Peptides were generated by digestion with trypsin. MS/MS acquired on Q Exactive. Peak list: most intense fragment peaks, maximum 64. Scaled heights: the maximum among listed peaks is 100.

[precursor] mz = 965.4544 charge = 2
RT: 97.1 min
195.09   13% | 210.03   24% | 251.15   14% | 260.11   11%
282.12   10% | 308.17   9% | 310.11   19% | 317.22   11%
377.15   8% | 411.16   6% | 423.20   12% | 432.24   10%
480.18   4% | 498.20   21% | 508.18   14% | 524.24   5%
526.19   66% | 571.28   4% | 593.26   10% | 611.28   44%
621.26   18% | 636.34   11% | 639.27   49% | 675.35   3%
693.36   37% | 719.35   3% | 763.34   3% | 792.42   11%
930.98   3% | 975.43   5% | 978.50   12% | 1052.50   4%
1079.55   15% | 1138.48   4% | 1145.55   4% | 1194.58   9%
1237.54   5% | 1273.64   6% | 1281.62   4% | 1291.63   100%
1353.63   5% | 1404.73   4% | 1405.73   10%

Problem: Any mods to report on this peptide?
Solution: Yes, the peptide is modified: deamidation on N3.

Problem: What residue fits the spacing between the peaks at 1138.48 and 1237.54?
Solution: The spacing of 99.06 matches valine (V), whose residue mass is 99.07.

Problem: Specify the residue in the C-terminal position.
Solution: Residue: lysine (K).

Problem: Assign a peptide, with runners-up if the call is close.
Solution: DTN[Deamidated]GHLPDTWVGGFDAVK
Match confidence: 90%
Could also be: n/a

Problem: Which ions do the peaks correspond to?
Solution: y3 = 317.22; y4 = 432.24; y6 = 636.34; y7 = 693.36; y8 = 792.42; y9 = 978.50; y10 = 1079.55; y11 = 1194.58; y12 = 1291.63; y13 = 1404.73; b5 = 526.19; b6 = 639.27; b10 = 1138.48; b11 = 1237.54; y7-H2O = 675.35; b5-H2O = 508.18; b6-H2O = 621.26; a5 = 498.20; a6 = 611.28; int. GH = 195.09; int. HL = 251.15; int. GHL = 308.17; int. N[Deamidated]GH = 310.11; int. GGFD = 377.15; int. TN[Deamidated]GH = 411.16; int. N[Deamidated]GHL = 423.20